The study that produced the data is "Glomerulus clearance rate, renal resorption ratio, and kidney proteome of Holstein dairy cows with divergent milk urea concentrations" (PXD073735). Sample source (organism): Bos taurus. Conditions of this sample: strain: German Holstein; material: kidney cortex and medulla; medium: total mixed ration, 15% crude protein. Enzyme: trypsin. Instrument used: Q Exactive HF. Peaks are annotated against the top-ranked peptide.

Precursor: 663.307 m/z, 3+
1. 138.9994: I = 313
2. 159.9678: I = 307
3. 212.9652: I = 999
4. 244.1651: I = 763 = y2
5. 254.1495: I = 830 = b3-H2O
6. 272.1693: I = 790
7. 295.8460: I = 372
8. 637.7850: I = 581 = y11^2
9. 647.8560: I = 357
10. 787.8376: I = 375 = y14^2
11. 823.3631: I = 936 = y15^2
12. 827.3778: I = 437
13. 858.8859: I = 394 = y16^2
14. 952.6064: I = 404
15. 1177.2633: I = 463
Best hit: ATVAAGDQPADAEM(ox)RDEPK (confidence 40%) / none of these (confidence 60%)